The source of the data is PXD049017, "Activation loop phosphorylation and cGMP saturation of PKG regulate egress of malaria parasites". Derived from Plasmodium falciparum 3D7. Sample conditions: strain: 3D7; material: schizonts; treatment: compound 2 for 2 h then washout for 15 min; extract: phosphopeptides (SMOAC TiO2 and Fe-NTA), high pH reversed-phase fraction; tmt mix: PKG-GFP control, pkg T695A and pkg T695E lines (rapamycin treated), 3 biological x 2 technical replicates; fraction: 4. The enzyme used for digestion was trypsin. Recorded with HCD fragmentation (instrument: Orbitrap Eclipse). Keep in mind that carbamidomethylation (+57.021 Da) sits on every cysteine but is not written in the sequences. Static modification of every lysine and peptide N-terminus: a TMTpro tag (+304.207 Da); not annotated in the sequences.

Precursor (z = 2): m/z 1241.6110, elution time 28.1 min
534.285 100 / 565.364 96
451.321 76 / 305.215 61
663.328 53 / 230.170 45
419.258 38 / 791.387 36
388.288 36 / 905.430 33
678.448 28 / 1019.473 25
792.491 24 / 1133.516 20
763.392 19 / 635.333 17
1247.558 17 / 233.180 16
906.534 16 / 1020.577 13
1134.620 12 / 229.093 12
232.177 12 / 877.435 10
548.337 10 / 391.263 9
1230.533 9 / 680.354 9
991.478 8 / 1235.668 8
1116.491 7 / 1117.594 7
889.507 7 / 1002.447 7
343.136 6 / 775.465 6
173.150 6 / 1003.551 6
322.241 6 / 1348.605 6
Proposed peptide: NDEQNNNNTNNNNINK
Chance of being right: 0.99
Calculated monoisotopic mass: 2481.2090 Da
Error: -0.6 ppm
Matched intensity: 86%
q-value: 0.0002
Source protein: Uncharacterized protein (PF3D7_1358200, C0H5I8)
Location: 321-336
Taxon: Plasmodium falciparum
Precursor neutral mass: 2481.207 Da
Order taken from the database: none
Fragment matches: 229.093 internal NN, 305.215 tag ion, 343.136 internal NNN, 391.263 a1, 419.258 b1, 451.321 y1, 534.285 b2, 548.337 y2-NH3, 565.364 y2, 635.333 a3, 663.328 b3, 678.448 y3, 763.392 a4, 775.465 y4-NH3, 791.387 b4, 792.491 y4, 877.435 a5, 889.507 y5-NH3, 905.430 b5, 906.534 y5, 991.478 a6, 1002.447 b6-NH3, 1003.551 y6-NH3, 1019.473 b6, 1020.577 y6, 1116.491 b7-NH3, 1117.594 y7-NH3, 1133.516 b7, 1134.620 y7, 1230.533 b8-NH3, 1235.668 y8, 1247.558 b8, 1348.605 b9